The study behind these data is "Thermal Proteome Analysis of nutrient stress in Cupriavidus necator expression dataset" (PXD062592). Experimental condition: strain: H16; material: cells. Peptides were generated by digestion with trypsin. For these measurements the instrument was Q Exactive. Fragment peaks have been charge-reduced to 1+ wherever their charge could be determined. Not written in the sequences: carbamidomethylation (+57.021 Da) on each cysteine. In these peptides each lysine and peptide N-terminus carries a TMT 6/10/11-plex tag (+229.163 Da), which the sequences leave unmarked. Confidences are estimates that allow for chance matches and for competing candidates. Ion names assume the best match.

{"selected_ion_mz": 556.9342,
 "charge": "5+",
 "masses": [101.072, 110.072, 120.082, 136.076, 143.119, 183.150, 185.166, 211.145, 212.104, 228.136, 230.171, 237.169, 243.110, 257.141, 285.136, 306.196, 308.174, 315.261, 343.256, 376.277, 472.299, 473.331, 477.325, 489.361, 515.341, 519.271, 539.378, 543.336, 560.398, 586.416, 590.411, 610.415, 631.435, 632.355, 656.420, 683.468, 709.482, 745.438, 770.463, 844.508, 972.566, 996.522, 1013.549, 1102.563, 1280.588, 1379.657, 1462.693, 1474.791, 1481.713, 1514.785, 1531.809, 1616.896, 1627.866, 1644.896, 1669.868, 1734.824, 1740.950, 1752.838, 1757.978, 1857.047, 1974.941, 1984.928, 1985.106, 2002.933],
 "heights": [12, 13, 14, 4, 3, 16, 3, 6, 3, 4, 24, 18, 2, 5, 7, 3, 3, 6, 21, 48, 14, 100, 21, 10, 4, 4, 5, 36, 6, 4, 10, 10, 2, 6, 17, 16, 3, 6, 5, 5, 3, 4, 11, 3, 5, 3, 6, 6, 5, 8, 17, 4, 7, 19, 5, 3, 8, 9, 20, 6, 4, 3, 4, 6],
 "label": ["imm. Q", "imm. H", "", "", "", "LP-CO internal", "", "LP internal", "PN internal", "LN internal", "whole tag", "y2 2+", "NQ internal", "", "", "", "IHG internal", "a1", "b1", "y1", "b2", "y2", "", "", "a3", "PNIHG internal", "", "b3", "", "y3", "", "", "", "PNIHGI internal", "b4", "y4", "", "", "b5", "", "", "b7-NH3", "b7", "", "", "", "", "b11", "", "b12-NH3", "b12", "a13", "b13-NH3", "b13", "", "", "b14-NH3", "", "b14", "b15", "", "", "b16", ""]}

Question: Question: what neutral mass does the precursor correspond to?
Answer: The m/z less the proton mass (1.00728), all multiplied by 5, is 2779.635 Da.

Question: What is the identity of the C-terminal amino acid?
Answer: Residue: lysine (K).

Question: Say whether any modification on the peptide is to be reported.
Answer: Modifications to report: none.

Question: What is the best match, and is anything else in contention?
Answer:
#1 IEALNQDPNIHGILVQLPLPK [99%]

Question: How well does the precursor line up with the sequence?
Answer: The calculated m/z comes out at 556.9346, for an error of -0.7 ppm.

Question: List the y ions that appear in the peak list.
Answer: y1, y2, y3 and y4.